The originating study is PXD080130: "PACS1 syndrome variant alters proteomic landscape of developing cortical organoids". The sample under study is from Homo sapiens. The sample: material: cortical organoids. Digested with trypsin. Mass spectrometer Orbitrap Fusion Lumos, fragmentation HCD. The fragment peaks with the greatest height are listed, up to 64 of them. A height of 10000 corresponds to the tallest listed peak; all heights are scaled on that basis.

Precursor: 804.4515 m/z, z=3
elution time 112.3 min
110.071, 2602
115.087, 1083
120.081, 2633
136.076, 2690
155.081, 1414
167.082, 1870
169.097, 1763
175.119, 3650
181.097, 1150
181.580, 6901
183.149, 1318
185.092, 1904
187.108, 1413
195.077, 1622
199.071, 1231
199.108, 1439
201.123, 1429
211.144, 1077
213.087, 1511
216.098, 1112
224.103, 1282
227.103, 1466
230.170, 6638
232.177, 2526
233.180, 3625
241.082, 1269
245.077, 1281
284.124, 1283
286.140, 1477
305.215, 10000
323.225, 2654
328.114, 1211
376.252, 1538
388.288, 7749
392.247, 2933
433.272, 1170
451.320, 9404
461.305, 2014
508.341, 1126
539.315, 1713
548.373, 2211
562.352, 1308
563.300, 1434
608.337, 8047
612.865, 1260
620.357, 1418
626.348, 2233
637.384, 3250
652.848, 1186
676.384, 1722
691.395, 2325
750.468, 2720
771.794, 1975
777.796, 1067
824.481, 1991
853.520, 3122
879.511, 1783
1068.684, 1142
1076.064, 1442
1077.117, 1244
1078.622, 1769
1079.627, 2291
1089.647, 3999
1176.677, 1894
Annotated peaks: 451.320 -> y1 +K(+304.21); 637.384 -> y3 +GE; 750.468 -> y4 +L; 879.511 -> y5 +E; 1089.647 -> y7 +PL; 1176.677 -> y8 +S; 853.520 -> y10^2+ +PK(+304.21); 392.247 -> b1 +(+304.21)-S; 539.315 -> b2 +F; 562.352 -> y2-H2O; 620.357 -> y3-NH3; 608.337 -> b3-H3PO4; 612.865 -> b6-H3PO4^2+; 652.848 -> b6-H2O^2+; 771.794 -> parent-H3PO4^3+; 120.081 -> F immonium; 305.215 -> intact tag
Top candidate: (+304.21)-SFS(+79.97)PK(+304.21)SPLELGEK(+304.21) (80%) / (+304.21)-SFSPK(+304.21)S(+79.97)PLELGEK(+304.21) (15%)
The site of the modification is ambiguous.
Source protein: NGFI-A-binding protein 2 (NAB2, Q15742)